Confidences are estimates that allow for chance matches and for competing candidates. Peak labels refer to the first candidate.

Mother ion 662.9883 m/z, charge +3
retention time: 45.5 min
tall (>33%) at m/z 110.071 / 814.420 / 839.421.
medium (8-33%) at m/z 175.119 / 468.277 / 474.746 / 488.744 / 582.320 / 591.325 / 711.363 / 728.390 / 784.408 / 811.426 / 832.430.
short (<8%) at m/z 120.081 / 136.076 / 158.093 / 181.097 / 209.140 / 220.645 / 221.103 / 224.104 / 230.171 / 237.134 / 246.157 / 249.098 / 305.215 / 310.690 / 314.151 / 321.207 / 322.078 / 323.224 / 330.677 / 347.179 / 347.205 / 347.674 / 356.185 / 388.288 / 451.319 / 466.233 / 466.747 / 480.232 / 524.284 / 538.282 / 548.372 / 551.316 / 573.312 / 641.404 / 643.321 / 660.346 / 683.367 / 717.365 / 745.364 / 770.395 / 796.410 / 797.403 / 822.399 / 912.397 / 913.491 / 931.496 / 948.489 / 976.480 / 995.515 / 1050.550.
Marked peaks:
mz,ion
175.119,y1+
246.157,y2+
347.205,y3+
591.325,y5+
912.397,y8+
468.277,b1+
582.320,b2+
711.363,b3+
839.421,b4+
976.480,b5+
488.744,b5++
538.282,b6++
158.093,y1-NH3+
573.312,y5-H2O+
660.346,y6-H3PO4+
330.677,y6-H3PO4++
717.365,y7-H3PO4+
814.420,y8-H3PO4+
913.491,y9-H3PO4+
1050.550,y10-H3PO4+
822.399,b4-NH3+
480.232,b5-NH3++
683.367,a3+
811.426,a4+
948.489,a5+
209.140,int(HV-CO)
237.134,int(HV)
322.078,int(PGS(+79.97))
110.071,H immonium
120.081,F immonium
136.076,Y immonium
305.215,whole tag
Best hit: (+304.21)-YNEQHVPGS(+79.97)PFTAR (confidence 90%)
Modified residues: a TMTpro tag on the N-terminus and phosphorylation on S9 | Theoretical neutral mass: 1985.9321 Da | Bond coverage: 10 of 13 | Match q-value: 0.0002 | Order not shown by the fragments: P7-S9, P10-F11

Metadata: Sample origin: Homo sapiens. Experimental condition: strain: HEC-50B; material: cells; time: 12 days culture; extract: phosphopeptides (Fe-NTA enrichment); mixed conditions: wild type and MAPK14 knockout, 2D monolayer and 3D spheroid; fraction: 1. The digest was prepared with trypsin. How were the spectra acquired? On Orbitrap Exploris 480, using HCD.